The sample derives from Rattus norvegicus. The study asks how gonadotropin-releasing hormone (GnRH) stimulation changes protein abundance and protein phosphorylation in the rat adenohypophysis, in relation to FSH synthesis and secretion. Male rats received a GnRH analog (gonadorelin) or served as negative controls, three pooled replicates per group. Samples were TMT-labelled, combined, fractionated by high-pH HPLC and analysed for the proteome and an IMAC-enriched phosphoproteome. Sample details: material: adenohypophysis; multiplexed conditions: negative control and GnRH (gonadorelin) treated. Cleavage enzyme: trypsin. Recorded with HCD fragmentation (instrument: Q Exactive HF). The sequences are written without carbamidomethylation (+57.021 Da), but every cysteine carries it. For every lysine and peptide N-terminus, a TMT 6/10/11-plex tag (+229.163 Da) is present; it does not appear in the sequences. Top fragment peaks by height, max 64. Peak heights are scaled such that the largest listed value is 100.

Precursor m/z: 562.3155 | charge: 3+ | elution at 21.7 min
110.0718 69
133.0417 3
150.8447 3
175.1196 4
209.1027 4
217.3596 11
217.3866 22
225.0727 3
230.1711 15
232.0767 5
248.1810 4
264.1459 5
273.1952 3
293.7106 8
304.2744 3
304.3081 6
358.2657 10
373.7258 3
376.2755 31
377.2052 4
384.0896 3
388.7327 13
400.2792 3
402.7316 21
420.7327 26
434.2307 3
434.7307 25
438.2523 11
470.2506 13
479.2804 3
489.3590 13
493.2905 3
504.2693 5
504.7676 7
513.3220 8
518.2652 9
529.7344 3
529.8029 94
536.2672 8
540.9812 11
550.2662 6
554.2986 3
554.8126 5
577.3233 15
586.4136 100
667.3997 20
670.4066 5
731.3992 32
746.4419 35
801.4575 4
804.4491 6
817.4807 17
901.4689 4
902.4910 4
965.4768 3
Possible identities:
#1 M[Oxidation]VTPGHACPIK (firm, 99%)
Mods: oxidation on M1; Chemical formula: C68[13C]8H127N17[15N]2O19S2; Theoretical neutral mass: 1683.9206 Da; Precursor mass error: +2.4 ppm; Share of listed intensity explained: 60%; Bonds covered: 8 of 10; Protein's organism: Rattus norvegicus; Specificity: one end was not made by the enzyme
Interpreted peaks: 586.4136 = y3, 110.0718 = immonium H, 746.4419 = y4, 731.3992 = b5, 376.2755 = y1, 434.7307 = b6^2, 667.3997 = b5-CH4SO, 817.4807 = y5, 230.1711 = tag ion, 577.3233 = b3, 489.3590 = y2, 470.2506 = b7^2, 540.9812 = prec-CH4SO^3, 358.2657 = y1-H2O, 293.7106 = y3^2, 513.3220 = b3-CH4SO, 550.2662 = b8^2, 554.8126 = y8^2, 232.0767 = int. AC, 377.2052 = b1, 209.1027 = int. HA, 373.7258 = y4^2, 133.0417 = immonium C(cam)